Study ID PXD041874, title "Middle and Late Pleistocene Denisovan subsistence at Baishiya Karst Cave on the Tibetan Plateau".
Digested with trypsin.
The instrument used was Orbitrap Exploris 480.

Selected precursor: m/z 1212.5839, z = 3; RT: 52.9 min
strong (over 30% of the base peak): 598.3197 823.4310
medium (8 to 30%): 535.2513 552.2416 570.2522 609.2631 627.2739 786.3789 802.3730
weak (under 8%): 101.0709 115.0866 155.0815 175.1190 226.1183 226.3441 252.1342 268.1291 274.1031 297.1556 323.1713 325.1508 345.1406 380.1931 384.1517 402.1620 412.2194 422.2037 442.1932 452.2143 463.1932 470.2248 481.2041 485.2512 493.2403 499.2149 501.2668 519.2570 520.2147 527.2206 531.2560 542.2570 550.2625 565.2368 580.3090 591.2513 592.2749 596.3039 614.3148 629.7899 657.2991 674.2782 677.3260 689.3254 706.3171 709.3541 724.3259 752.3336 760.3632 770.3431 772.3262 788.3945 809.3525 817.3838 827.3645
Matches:
* TGDAGPAGPP[Oxidation]GP[Oxidation]PGPPGPP[Oxidation]GPPSGGYDLSFLPQPPQEK (less likely)
* TGDAGPAGPP[Oxidation]GP[Oxidation]PGPP[Oxidation]GPPGPPSGGYDLSFLPQPPQEK (less likely)
* TGDAGPAGPP[Oxidation]GPP[Oxidation]GPPGP[Oxidation]PGPPSGGYDLSFLPQPPQEK (less likely)
Localization is not certain.
Measured neutral mass: 3634.730 Da
Explained peaks (first sequence):
mz,ion
501.27,y4
598.32,y5
823.43,y7
412.22,y7++
274.10,b3
345.14,b4
402.16,b5
499.21,b6
570.25,b7
627.27,b8
724.33,b9
580.31,y5-H2O
709.35,y6-NH3
384.15,b5-H2O
481.20,b6-H2O
552.24,b7-H2O
609.26,b8-H2O
706.32,b9-H2O
542.26,a7
155.08,internal GP
226.12,internal PQ
252.13,internal PGP
268.13,internal GPP[Oxidation]
297.16,internal AGPA
323.17,internal PQP
325.15,internal GPP[Oxidation]G
422.20,internal PGPP[Oxidation]G
452.21,internal PPQE
493.24,internal PAGPP[Oxidation]G
519.26,internal P[Oxidation]PGPPG
535.25,internal PP[Oxidation]GP[Oxidation]PG
677.33,internal PQPPQE
101.07,immonium Q